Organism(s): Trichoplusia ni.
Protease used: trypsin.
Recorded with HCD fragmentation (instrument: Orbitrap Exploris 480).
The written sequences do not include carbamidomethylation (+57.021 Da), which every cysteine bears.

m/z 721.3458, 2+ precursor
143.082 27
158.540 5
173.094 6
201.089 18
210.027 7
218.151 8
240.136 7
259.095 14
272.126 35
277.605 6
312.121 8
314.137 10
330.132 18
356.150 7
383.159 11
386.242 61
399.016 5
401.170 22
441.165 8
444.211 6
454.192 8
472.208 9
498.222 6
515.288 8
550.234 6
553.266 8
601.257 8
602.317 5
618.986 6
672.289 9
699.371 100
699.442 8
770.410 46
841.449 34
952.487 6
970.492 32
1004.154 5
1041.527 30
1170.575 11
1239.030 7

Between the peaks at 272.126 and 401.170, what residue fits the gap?
The spacing of 129.044 matches glutamate (E), whose residue mass is 129.043.

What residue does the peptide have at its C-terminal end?
It is lysine (K).

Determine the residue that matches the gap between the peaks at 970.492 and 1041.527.
It works out to 71.035, which fits alanine (A) (residue mass 71.037).

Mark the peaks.
- b2, 143.082
- internal AE-CO, 173.094
- internal AE, 201.089
- y2, 218.151
- internal AAP, 240.136
- internal EE, 259.095
- b3, 272.126
- internal AEE-H2O, 312.121
- internal PSE, 314.137
- internal AEE, 330.132
- b4-H2O, 383.159
- y4, 386.242
- b4, 401.170
- a5, 444.211
- b5-H2O, 454.192
- b5, 472.208
- y5, 515.288
- internal PSEPAA, 553.266
- b6, 601.257
- y6, 602.317
- b7, 672.289
- y7, 699.371
- y8, 770.410
- y9, 841.449
- y10-H2O, 952.487
- y10, 970.492
- y11, 1041.527
- y12, 1170.575

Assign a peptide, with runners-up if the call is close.
AAEEAEAAPSEPAAK - 0.99

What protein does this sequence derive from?
Cytokine-like nuclear factor N-PAC (LOC113502935, A0A7E5WIG1), residues 128 to 142.